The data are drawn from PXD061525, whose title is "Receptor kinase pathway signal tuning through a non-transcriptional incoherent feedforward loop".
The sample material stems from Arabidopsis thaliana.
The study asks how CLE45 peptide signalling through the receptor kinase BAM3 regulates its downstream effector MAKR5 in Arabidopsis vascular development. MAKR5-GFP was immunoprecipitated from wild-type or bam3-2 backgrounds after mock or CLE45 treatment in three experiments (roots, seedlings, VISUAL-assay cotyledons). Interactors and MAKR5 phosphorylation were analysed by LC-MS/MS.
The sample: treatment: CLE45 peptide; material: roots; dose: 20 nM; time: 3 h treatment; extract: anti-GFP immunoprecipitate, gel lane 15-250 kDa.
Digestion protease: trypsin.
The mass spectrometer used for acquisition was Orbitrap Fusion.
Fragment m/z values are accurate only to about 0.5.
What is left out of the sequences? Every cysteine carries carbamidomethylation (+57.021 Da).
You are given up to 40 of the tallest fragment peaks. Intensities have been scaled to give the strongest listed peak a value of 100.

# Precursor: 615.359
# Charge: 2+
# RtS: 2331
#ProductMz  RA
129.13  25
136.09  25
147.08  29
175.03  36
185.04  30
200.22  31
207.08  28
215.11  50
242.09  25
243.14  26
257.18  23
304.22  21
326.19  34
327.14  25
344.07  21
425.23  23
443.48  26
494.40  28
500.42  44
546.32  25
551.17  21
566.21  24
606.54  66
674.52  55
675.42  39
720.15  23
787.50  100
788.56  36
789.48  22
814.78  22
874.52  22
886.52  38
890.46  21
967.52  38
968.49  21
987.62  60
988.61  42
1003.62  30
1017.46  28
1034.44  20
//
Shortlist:
  EITVLKEELR (prob. 0.99)
Calculated mass: 1228.7027 Da
Intensity explained: 51%
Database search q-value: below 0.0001
Measured neutral mass: 1228.703 Da
Order not fixed by the main ion series: E7-L9
Fragment matches:
175.03: y_1
215.11: a_2
243.14: b_2
326.19: b_3-18
344.07: b_3
425.23: b_4-18
494.40: y_8^2+
546.32: y_4
551.17: y_9^2+
606.54: prec-18^2+
674.52: y_5
787.50: y_6
788.56: y_6 13C
886.52: y_7
987.62: y_8
988.61: y_8 13C